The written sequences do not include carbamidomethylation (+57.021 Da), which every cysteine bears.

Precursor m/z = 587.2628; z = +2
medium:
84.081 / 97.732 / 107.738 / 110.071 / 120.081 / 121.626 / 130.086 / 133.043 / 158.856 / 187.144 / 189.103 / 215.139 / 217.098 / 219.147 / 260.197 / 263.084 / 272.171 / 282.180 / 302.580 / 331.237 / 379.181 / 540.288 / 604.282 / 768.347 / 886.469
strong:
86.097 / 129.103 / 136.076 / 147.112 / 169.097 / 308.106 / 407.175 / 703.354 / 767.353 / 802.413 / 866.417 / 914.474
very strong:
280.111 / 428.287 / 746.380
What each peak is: 120.081 (imm F) | 133.043 (a1) | 136.076 (imm Y) | 272.171 (y2) | 280.111 (a2) | 308.106 (b2) | 379.181 (a3) | 407.175 (b3) | 540.288 (y5-64) | 604.282 (y5) | 703.354 (y6-64) | 767.353 (y6) | 866.417 (y7)
Putative peptide: CFVYGM(ox)QPR
Probability correct: 99%
Modified residues: oxidation on M6 | Chemical formula: C51H76N14O14S2 | Theoretical neutral mass: 1172.5107 Da | Mass error: +0.3 ppm | Explained intensity: 43% | From protein: ATP citrate synthase (ASPBRDRAFT_113236, A0A1L9V0Q9)

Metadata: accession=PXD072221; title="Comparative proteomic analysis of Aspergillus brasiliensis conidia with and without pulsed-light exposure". The sample was obtained from Aspergillus brasiliensis CBS 101740. Digestion enzyme: trypsin. The peptides were measured on Q Exactive HF.